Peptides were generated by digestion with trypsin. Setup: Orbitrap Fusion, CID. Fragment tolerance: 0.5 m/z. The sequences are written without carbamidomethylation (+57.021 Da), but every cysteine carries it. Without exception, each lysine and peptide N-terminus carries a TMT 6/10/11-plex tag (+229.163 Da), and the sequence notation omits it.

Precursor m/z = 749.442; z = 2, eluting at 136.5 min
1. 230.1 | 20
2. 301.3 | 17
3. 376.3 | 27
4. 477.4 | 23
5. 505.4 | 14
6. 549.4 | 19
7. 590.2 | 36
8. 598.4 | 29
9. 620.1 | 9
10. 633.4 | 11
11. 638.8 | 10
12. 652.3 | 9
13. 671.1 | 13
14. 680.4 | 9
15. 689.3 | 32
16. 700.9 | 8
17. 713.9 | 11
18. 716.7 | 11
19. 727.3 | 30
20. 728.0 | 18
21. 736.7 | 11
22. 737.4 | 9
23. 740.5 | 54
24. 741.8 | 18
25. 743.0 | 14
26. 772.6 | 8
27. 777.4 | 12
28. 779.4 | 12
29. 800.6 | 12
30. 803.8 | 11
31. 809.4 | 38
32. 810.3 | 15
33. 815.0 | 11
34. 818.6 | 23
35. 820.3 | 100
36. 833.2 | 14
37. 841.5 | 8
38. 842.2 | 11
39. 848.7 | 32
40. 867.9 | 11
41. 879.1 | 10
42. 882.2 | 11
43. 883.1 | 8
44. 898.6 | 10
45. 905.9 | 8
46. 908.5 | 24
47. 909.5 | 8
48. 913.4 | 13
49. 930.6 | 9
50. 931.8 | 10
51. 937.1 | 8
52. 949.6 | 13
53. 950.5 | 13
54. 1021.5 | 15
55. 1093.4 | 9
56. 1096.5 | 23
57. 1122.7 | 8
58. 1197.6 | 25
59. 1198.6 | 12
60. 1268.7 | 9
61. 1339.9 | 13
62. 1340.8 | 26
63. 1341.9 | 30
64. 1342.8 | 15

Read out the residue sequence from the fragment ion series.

In neutral form, the 2+ precursor at m/z 749.442 has a mass of 1496.869 Da.

y series, C-terminal residue first, counted from water plus a proton (19.018):
y1 376.3: +357.3 = K(+229.16)
y2 477.4: +101.1 = T
y3 590.2: +112.8 = L/I
y4 689.3: +99.1 = V
y5 818.6: +129.3 = E
y6 949.6: +131.0 = M
y7 1096.5: +146.9 = F
y8 1197.6: +101.1 = T
MH+ exceeds the last y ion by 300.3, corresponding to A with the terminal +229.16

b-ion series, N-terminus onward, starting at 1.007 (a proton):
b1 301.3: +300.3 = A with the terminal +229.16
b3 549.4: +248.1 = a gap (could be F + T, or M(+15.99) + T, in either order)
b4 680.4: +131.0 = M
b5 809.4: +129.0 = E
b6 908.5: +99.1 = V
b7 1021.5: +113.0 = L/I
b8 1122.7: +101.2 = T
From the last b ion to the whole peptide (MH+ - H2O): 357.2 = K(+229.16)

Peptide: ATFMEVLTK | calculated mass: 1496.868 Da. Caveat: nothing in these steps tells L from I.

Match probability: 0.99
Peak annotations: 301.3: b1, 376.3: y1, 477.4: y2, 549.4: b3, 590.2: y3, 680.4: b4, 689.3: y4, 740.5: parent-H2O++, 800.6: y5-H2O, 809.4: b5, 810.3: b5 M+1, 818.6: y5, 908.5: b6, 909.5: b6 M+1, 949.6: y6, 1021.5: b7, 1096.5: y7, 1122.7: b8, 1197.6: y8, 1198.6: y8 M+1